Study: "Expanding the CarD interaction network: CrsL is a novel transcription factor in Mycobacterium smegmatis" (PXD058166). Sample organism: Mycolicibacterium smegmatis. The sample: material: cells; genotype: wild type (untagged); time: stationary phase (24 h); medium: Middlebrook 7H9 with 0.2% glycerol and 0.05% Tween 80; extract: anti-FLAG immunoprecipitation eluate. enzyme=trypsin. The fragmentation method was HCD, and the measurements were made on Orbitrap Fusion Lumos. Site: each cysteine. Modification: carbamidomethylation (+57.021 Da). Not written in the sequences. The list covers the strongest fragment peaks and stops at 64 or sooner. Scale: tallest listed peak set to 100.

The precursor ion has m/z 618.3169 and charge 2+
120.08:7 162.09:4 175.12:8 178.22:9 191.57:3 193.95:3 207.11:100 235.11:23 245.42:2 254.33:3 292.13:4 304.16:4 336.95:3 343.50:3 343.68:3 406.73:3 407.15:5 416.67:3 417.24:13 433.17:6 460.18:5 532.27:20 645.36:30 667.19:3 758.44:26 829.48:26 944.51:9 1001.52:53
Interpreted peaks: 175.12 = y(1) +R | 304.16 = y(2) +E | 417.24 = y(3) +L | 532.27 = y(4) +D | 645.36 = y(5) +L | 758.44 = y(6) +L | 829.48 = y(7) +A | 944.51 = y(8) +D | 1001.52 = y(9) +G | 235.11 = b(2) +SF | 292.13 = b(3) +G | 407.15 = b(4) +D | 406.73 = y(7)-17^2 | 460.18 = b(5)-18 | 207.11 = a(2) | 120.08 = imm. F
Best hit: SFGDALLDLER
Confidence: 99%
Alternatives: none
Formula: C54H86N14O19
Theoretical neutral mass: 1234.6194 Da
Error: -0.1 ppm
Bond coverage: 9 of 10
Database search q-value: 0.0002